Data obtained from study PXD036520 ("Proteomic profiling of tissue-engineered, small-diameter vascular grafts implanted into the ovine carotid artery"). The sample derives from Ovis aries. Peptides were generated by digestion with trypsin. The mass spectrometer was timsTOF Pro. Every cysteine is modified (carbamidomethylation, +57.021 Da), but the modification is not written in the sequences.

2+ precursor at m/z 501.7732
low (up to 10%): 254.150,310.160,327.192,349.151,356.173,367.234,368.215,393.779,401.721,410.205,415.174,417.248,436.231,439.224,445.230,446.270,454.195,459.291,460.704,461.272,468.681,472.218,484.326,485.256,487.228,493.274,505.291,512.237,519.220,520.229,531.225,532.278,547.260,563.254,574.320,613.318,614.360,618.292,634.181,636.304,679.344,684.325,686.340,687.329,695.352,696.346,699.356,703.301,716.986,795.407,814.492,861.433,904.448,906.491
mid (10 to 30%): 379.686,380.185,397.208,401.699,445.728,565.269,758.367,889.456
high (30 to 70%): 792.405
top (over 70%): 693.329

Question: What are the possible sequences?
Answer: {"LPVGAENFR": "99%"}

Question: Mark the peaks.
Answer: 436.231 y3+ | 565.269 y4+ | 636.304 y5+ | 693.329 y6+ | 792.405 y7+ | 889.456 y8+ | 445.230 y8++ | 367.234 b4+ | 547.260 y4-H2O+ | 618.292 y5-H2O+ | 254.150 int(PVG)

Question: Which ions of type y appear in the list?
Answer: y3, y4, y5, y6, y7 and y8.

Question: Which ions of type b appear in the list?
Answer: b4.

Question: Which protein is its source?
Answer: phosphopyruvate hydratase (JEQ12_003735, A0A836A8M8), residues 188 to 196; the same sequence is also encoded elsewhere (other genes: 1).